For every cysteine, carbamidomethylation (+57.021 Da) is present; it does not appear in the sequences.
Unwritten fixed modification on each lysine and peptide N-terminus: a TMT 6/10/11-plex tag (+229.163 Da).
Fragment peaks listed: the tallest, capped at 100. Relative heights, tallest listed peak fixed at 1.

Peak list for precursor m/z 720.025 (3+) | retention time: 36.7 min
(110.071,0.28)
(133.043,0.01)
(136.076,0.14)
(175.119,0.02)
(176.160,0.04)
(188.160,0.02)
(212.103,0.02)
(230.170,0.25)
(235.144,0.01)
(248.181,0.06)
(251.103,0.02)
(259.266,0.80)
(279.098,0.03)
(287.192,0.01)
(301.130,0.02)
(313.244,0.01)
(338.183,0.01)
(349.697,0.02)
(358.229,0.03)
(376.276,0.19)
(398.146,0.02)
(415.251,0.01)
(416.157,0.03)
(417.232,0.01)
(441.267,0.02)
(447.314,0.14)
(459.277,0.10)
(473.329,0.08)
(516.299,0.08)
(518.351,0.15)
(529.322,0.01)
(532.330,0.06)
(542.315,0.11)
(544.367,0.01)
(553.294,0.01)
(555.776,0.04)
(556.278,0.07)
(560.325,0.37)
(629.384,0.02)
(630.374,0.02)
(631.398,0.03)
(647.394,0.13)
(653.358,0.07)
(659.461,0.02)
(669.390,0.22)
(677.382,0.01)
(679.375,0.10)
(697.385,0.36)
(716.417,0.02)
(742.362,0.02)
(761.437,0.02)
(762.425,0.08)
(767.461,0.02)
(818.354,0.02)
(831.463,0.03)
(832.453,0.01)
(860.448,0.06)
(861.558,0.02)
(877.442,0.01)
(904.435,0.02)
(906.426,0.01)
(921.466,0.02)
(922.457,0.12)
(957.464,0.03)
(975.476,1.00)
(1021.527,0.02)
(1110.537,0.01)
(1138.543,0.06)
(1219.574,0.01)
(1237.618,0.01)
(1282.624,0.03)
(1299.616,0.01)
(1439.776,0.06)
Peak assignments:
- Imm-H, 110.07
- Imm-C(cam), 133.04
- Imm-Y, 136.08
- cleaved tag, 230.17
- int YD-CO, 251.10
- int YD, 279.10
- b1, 287.19
- int HY, 301.13
- b2, 358.23
- y1, 376.28
- int HYD, 416.16
- b3-H2O, 441.27
- y2, 447.31
- b3, 459.28
- y3, 518.35
- a4, 532.33
- b4-H2O, 542.32
- b4, 560.33
- y4-H2O, 629.38
- y4, 647.39
- a5, 669.39
- b5-H2O, 679.38
- b5, 697.39
- y5, 761.44
- a6, 832.45
- b6, 860.45
- y6-NH3, 904.44
- y6, 921.47
- b7-H2O, 957.46
- b7, 975.48
- a8, 1110.54
- b8, 1138.54
- b9, 1237.62
Match: GATTHYDYVCNEAAK
Reliability: firm
Next best: n/a
Mods: only the fixed ones; Explained intensity: 67%; Species: Bacillus subtilis; Measured neutral mass: 2157.053 Da; Residues whose order the peaks leave open: none

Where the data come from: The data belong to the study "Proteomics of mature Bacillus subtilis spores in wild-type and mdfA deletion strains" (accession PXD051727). Species sampled: Bacillus subtilis PY79. Proteolysis: trypsin. Instrument = Orbitrap Fusion.